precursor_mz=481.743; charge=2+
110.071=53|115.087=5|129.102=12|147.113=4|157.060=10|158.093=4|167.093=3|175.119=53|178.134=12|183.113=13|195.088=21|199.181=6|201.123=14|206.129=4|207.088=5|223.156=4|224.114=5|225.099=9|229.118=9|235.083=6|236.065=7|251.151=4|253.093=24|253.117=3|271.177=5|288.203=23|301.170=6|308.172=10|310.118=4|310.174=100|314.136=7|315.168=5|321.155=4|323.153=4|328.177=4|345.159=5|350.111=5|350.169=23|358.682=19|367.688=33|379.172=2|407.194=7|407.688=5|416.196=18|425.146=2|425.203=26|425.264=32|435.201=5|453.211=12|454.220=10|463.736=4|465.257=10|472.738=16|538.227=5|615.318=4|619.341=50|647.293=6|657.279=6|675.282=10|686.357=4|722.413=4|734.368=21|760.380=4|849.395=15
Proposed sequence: LDDHGHIR
ID confidence: firm
Modifications: none
Formula: C40H63N15O13
Calculated monoisotopic mass: 961.4730 Da
Backbone bonds with an ion: 6 of 7
From protein: G protein-coupled receptor kinase 6 (GRK6, P43250)
Residues: 319-326
Measured neutral mass: 961.471 Da
Peak identities: y1 at 175.119 | y2 at 288.203 | y3 at 425.264 | y5 at 619.341 | y5²⁺ at 310.174 | y6 at 734.368 | y6²⁺ at 367.688 | y7 at 849.395 | y7²⁺ at 425.203 | b2 at 229.118 | b5 at 538.227 | b6 at 675.282 | y1-NH3 at 158.093 | y2-NH3 at 271.177 | y4-NH3 at 465.257 | y6-H2O²⁺ at 358.682 | y7-H2O²⁺ at 416.196 | b6-H2O at 657.279 | a2 at 201.123 | a6 at 647.293 | prec-H2O²⁺ at 472.738 | internal HG-CO at 167.093 | internal HG at 195.088 | internal HI-CO at 223.156 | internal DH-CO at 225.099 | internal HI at 251.151 | internal DH at 253.093 | internal GHI at 308.172 | imm H at 110.071

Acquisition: Biological source: Homo sapiens. MS/MS fragmentation: HCD.